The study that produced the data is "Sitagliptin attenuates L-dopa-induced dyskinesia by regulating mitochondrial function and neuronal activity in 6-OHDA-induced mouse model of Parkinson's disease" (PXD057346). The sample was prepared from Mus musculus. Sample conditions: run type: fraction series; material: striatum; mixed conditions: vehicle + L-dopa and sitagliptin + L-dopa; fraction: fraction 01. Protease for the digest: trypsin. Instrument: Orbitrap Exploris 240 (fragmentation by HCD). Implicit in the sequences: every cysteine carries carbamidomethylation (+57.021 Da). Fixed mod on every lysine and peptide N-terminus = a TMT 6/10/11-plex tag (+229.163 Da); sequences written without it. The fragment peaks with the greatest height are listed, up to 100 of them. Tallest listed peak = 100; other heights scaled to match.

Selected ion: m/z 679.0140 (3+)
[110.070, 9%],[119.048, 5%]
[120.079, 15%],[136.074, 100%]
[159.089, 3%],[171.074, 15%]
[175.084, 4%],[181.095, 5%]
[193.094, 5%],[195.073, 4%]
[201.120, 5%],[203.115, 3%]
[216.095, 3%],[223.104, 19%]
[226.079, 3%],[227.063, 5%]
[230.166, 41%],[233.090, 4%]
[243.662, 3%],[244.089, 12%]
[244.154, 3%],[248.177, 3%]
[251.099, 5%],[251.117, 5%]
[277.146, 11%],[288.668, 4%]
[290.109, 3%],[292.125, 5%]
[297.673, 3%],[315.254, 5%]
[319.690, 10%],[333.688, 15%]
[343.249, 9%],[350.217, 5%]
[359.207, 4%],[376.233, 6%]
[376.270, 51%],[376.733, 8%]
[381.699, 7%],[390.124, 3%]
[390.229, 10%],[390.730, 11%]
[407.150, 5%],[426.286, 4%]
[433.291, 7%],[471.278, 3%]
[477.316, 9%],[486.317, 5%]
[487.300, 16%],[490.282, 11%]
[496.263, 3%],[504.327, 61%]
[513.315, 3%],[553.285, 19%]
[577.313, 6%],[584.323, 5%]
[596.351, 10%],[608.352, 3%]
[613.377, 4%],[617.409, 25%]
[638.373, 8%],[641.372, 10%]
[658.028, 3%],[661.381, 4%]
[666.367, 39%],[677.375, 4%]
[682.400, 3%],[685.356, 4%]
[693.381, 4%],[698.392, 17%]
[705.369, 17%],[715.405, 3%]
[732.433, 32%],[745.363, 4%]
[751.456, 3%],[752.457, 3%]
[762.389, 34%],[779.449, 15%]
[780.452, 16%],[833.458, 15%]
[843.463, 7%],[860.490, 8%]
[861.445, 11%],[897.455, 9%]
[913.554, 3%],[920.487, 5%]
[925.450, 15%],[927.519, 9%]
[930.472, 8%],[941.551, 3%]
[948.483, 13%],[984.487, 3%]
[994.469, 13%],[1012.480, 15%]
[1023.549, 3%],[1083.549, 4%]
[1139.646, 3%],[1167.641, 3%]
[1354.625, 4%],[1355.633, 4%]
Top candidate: LM(+15.99)SQGYSYQDIQK [confident, 99%]
Modified residues: oxidation on M2
Formula: C84[13C]8H145N19[15N]2O28S
Calculated mass: 2034.0498 Da
Matched intensity: 59%
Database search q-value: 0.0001
From protein: E3 ubiquitin-protein ligase CBL (Cbl, P22682)
Position in protein: 871-883
Taxon: Mus musculus
Order taken from the database: none
Fragment assignments: 136.074 [Imm-Y] | 504.327 [y2] | 376.270 [y1] | 230.166 [intact tag] | 762.389 [b5] | 732.433 [y4] | 617.409 [y3] | 223.104 [int. YS-CO] | 705.369 [b4] | 698.392 [b5-CH4SO] | 487.300 [y2-NH3] | 1012.480 [b7] | 925.450 [b6] | 994.469 [b7-H2O] | 948.483 [b7-CH4SO] | 244.089 [int. QD] | 490.282 [b2] | 641.372 [b4-CH4SO] | 343.249 [b1] | 897.455 [a6] | 860.490 [y5] | 843.463 [y5-NH3] | 577.313 [b3] | 486.317 [y2-H2O] | 251.099 [int. YS] | 292.125 [int. YQ] | 407.150 [int. YQD] | 315.254 [a1] | 677.375 [a4] | 745.363 [b5-NH3] | 1355.633 [b10-CH4SO M+1] | 1354.625 [b10-CH4SO] | 233.090 [int. YS-H2O] | 426.286 [b2-CH4SO] | 244.154 [y2-NH3++] | 1023.549 [y6] | 216.095 [int. SQ] | 984.487 [a7] | 513.315 [b3-CH4SO] | 715.405 [y4-NH3]